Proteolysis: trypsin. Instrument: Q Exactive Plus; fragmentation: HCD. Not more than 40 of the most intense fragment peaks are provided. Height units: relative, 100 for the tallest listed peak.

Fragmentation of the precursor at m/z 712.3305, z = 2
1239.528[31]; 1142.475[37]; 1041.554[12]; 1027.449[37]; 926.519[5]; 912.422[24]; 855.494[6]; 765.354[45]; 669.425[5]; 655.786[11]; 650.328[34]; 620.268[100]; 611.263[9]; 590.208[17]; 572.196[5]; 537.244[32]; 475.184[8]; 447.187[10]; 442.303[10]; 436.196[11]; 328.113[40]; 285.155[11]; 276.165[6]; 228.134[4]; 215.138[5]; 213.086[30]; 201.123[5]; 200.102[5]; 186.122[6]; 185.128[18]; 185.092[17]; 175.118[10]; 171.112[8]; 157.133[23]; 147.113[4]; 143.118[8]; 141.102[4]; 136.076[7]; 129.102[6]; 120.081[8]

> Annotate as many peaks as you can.
120.08 imm(F)
157.13 a2
175.12 y1
185.09 internal PD-CO
185.13 b2
213.09 internal PD
215.14 internal LT
276.17 y2
328.11 internal PDD
436.20 y3
475.18 internal PDDF
537.24 y4
590.21 internal PDDFD
611.26 y10-H2O^2+
620.27 y10^2+
650.33 y5
655.79 y11^2+
765.35 y6
912.42 y7
1027.45 y8
1142.48 y9
1239.53 y10

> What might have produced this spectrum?
IAPDDFDLTC[Carbamidomethyl]TR
Confidence: 0.99

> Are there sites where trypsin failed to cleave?
Missed cleavages: none.

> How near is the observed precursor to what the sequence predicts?
From the calculated m/z, 712.3297, an error of +1.1 ppm follows.

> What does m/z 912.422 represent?
m/z 912.422 = y7; the last 7 residues (FDLTCTR), charge 1+.